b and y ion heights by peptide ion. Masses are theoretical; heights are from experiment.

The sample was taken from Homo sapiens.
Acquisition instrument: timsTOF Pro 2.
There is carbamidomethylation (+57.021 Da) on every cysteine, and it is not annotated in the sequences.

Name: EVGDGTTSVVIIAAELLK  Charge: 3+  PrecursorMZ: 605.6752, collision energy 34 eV
373.281 358 y3
379.245 562 y7^2
401.167 233 b4
458.188 375 b5
502.324 233 y4
573.361 246 y5
644.398 641 y6
660.284 362 b7
747.316 708 b8
757.482 500 y7
843.488 183 y17^2
846.384 803 b9
870.566 999 y8
945.452 225 b10
969.634 117 y9
1068.703 221 y10
1155.735 333 y11

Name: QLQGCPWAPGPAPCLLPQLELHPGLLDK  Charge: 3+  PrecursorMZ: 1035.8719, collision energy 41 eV
427.230 999 b4
587.261 146 b5
642.382 207 y6
680.385 669 y12^2
736.927 938 y13^2
779.441 415 y7
870.393 338 b7
941.430 469 b8
1006.056 69 y18^2
1021.568 423 y9
1083.093 530 y20^2
1260.178 430 y23^2
1359.763 353 y12

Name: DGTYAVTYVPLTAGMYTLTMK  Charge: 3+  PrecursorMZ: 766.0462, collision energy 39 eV
274.103 489 b3
278.153 601 y2
379.201 342 y3
437.167 182 b4
492.285 363 y4
508.204 796 b5
558.775 532 y10^2
593.333 264 y5
607.272 320 b6
663.843 999 y12^2
708.320 726 b7
713.378 501 y13^2
756.396 363 y6
871.383 342 b8
887.437 549 y7
944.458 921 y8
970.452 484 b9
1015.495 679 y9
1067.504 484 b10
1116.543 324 y10
1229.627 251 y11
1326.680 216 y12

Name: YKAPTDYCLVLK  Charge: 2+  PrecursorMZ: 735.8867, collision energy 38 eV
292.166 999 b2
363.203 656 b3
472.349 367 y4
632.380 333 y5
676.330 534 b6
795.443 529 y6
839.393 132 b7
910.470 235 y7
999.424 401 b8
1011.518 186 y8
1108.571 485 y9
1112.508 333 b9
1179.608 431 y10
1211.577 397 b10
1324.661 186 b11

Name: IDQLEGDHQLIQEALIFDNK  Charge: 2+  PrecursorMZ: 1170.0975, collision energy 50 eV
357.177 578 b3
376.183 360 y3
470.261 374 b4
523.251 696 y4
599.304 497 b5
636.335 999 y5
749.419 260 y6
771.352 270 b7
820.456 223 y7
908.411 355 b8
949.499 194 y8
1262.638 270 b11
1431.784 237 y12
1519.739 118 b13

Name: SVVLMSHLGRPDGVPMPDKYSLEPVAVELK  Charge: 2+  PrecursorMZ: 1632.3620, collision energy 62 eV
559.345 999 y5
755.466 557 y7
867.476 261 b8
884.509 442 y8
924.497 268 b9
1080.598 241 b10

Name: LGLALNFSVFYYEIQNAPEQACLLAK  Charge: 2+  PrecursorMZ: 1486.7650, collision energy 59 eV
444.318 106 y4
582.361 999 b6
675.386 353 y6
816.461 411 b8
915.530 858 b9
932.487 435 y8
1029.540 329 y9
1214.620 740 y11
1225.662 799 b11
1388.725 282 b12

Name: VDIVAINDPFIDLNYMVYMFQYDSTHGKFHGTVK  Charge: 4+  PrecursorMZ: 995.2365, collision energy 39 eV
328.187 475 b3
427.255 984 b4
498.292 405 b5
599.820 615 y11^2
611.376 724 b6
657.333 704 y12^2
688.378 290 y6
725.419 145 b7
738.865 475 y13^2
802.894 360 y14^2
840.446 335 b8
873.494 535 y8
876.429 445 y15^2
937.499 140 b9
941.949 615 y16^2
1023.481 999 y17^2
1073.015 300 y18^2
1084.567 270 b10
1138.535 440 y19^2
1197.651 360 b11
1198.633 240 y11
1220.067 420 y20^2
1277.088 305 y21^2
1312.678 210 b12
1333.630 45 y22^2
1391.144 345 y23^2
1539.805 210 b14

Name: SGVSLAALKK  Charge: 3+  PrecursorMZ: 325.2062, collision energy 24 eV
244.129 360 b3
275.208 432 y2
322.229 495 y6^2
331.161 303 b4
365.745 523 y7^2
388.292 624 y3
444.245 293 b5
459.329 394 y4
530.366 946 y5
643.450 255 y6
730.482 999 y7

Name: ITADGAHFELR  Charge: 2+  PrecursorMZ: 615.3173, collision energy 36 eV
564.314 802 y4
666.321 723 b7
701.373 710 y5
772.410 276 y6
813.389 736 b8
829.432 894 y7
942.432 999 b9
944.458 828 y8
1015.496 710 y9

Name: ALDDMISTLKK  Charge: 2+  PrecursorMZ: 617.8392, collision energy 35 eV
300.155 390 b3
489.340 249 y4
546.223 154 b5
576.372 776 y5
659.307 206 b6
689.456 382 y6
820.496 270 y7
935.523 369 y8
1050.550 999 y9
1163.634 257 y10